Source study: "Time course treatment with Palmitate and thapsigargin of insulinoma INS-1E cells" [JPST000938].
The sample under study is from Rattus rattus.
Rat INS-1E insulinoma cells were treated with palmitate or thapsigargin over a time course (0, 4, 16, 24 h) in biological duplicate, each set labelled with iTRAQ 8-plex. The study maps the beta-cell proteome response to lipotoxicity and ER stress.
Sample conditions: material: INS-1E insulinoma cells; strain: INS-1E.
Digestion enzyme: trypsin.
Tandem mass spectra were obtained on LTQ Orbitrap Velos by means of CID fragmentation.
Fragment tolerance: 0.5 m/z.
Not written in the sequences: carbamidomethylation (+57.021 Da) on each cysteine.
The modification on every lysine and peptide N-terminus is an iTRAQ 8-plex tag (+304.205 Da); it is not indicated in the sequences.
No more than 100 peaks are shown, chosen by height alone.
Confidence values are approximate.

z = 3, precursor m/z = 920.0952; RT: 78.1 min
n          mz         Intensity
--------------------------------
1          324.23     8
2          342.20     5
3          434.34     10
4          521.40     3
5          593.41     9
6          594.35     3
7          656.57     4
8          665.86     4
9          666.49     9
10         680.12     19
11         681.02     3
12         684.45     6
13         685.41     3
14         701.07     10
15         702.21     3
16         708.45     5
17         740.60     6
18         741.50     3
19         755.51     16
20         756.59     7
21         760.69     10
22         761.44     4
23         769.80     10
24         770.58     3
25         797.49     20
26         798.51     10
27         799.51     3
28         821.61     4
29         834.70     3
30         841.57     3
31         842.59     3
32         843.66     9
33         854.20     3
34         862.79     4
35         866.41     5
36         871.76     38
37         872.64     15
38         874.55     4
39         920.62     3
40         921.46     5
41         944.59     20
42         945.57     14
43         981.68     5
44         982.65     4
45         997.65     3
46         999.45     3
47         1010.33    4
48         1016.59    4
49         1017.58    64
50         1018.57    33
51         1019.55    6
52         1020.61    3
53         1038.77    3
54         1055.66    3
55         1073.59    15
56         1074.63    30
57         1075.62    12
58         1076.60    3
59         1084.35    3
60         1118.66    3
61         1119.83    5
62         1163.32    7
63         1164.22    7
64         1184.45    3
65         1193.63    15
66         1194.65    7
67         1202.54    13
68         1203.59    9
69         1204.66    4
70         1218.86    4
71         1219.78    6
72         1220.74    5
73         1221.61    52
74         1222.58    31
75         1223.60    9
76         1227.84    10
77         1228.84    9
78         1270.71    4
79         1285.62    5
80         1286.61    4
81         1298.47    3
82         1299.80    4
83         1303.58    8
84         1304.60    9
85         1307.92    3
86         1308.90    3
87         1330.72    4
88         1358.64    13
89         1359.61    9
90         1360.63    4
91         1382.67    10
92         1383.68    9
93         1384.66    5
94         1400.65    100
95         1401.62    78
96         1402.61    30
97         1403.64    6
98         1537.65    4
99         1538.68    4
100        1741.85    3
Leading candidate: ESYAFDGFHPTEEFGFSFSPR - near certain, 99%
Chemical formula: C122[13C]7H172N29[15N]O38
From protein: HCLS1-associated protein X-1 (Hax1, Q7TSE9)
Position in protein: 49-69
Precursor neutral mass: 2757.264 Da
Residues whose order the peaks leave open: F5-D6, S17-R21
Marked peaks:
434.34,b1
521.40,b2
593.41,y5
594.35,y5 iso1
666.49,b3-H2O
680.12,b9^2
684.45,b3
685.41,b3 iso1
701.07,y12^2
740.60,y6
741.50,y6 iso1
755.51,b4
756.59,b4 iso1
797.49,y7
798.51,y7 iso1
843.66,b12^2
871.76,y15^2
874.55,a5
944.59,y8
945.57,y8 iso1
981.68,b14^2
1017.58,b6
1018.57,b6 iso1
1055.66,y9-H2O
1073.59,y9
1074.63,b7
1075.62,b7 iso1
1119.83,y19^2
1163.32,y20^2
1193.63,a8
1202.54,y10
1203.59,y10 iso1
1221.61,b8
1222.58,b8 iso1
1285.62,y11-H2O
1303.58,y11
1330.72,a9
1358.64,b9
1359.61,b9 iso1
1382.67,y12-H2O
1383.68,y12-H2O iso1
1400.65,y12
1401.62,y12 iso1
1741.85,y15